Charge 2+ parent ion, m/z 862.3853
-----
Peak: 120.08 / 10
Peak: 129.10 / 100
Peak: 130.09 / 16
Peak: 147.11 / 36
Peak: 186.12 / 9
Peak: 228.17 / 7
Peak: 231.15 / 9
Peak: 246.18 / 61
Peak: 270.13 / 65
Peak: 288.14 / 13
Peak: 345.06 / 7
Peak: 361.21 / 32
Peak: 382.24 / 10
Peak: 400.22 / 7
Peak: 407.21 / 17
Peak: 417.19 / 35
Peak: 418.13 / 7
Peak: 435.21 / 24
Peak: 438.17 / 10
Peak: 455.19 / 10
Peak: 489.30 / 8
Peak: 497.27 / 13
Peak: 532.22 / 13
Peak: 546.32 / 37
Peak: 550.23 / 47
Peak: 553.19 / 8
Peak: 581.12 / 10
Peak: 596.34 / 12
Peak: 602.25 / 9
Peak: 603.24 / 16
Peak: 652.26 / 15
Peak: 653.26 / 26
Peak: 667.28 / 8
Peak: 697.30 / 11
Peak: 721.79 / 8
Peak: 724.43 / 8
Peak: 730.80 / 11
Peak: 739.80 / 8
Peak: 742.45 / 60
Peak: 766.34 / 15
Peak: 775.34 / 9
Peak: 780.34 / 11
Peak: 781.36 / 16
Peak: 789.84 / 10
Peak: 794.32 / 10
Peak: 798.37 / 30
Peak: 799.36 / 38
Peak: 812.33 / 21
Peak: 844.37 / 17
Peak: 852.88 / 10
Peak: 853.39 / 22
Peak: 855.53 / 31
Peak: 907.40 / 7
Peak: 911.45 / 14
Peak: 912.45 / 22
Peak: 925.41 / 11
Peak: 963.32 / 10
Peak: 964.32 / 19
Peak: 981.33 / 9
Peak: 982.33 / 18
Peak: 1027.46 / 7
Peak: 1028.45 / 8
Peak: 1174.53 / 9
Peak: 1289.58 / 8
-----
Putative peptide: [Formyl]-MKFDFDYFDSPVGK [low]
Annotated peaks:
mz,ion
147.11,y1
912.45,y8
1027.46,y9
1174.53,y10
1289.58,y11
288.14,b2
435.21,b3
550.23,b4
697.30,b5
812.33,b6
129.10,y1-H2O
130.09,y1-NH3
186.12,y2-H2O
382.24,y4-H2O
270.13,b2-H2O
417.19,b3-H2O
532.22,b4-H2O
794.32,b6-H2O
407.21,a3
853.39,p-H2O²⁺
120.08,Imm-F

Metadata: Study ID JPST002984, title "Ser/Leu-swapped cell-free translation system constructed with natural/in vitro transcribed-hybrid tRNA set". Experimental condition: organism: none (cell-free translation system, Escherichia coli components); material: cell-free translation products (peptides). Proteins were cut into peptides with trypsin. The instrument in this experiment was Q Exactive; ions were fragmented by HCD.